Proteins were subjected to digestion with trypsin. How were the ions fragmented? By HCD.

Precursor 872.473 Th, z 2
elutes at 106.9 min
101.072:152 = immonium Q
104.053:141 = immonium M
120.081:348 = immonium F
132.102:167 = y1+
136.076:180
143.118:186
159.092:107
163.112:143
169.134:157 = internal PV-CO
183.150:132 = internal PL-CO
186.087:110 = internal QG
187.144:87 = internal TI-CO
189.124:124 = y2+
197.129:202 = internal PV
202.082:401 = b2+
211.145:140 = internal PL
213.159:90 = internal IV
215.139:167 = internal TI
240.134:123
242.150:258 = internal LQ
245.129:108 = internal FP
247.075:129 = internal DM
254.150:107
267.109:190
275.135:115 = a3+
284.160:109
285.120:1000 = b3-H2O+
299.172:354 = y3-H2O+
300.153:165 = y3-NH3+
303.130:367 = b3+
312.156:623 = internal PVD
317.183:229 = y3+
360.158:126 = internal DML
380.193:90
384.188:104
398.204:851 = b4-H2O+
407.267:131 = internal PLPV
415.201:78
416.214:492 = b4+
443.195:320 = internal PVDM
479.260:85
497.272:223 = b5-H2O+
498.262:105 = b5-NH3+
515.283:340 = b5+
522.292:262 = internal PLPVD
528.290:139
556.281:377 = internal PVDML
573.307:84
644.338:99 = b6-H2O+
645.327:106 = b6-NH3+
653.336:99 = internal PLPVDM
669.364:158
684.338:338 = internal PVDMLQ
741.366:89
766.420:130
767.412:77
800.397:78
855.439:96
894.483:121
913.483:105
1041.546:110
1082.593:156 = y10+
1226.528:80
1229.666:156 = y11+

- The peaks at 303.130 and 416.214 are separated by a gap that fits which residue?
  A difference of 113.084 is observed; it matches leucine or isoleucine (L/I), residue mass 113.084.

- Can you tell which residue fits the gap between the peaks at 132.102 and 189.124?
  The spacing comes out at 57.022. That corresponds to glycine (G), residue mass 57.021.

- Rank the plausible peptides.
  1. NSTIVFPLPVDMLQGI: very strong, 99%

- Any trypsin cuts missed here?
  No site was missed.

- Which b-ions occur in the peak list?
  b2, b3, b4 and b5.

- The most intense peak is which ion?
  m/z 285.120, ion b3-H2O+, the first 3 residues (NST), charge 1+ after loss of water.